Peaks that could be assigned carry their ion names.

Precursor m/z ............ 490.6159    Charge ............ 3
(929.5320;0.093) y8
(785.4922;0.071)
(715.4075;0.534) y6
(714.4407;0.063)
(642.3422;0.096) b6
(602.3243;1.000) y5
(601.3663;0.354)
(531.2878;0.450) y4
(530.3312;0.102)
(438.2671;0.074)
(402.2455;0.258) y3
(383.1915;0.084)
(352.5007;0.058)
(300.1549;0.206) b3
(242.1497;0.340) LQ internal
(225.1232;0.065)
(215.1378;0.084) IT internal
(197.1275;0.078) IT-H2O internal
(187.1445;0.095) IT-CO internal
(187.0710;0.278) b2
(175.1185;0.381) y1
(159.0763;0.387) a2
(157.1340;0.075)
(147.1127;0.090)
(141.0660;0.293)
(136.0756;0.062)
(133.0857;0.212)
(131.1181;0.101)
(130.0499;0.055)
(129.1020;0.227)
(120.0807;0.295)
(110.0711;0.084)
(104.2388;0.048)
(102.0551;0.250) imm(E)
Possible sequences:
#1 GELQITILAENLR	99%
PTMs: none
Monoisotopic mass: 1468.8249 Da
Matched intensity: 65%
Organism: Helicobacter pylori
Measured neutral mass: 1468.826 Da

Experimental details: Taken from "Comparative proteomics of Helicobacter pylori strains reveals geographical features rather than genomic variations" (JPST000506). Conditions of this sample: organism: Helicobacter pylori. Cleaved with trypsin.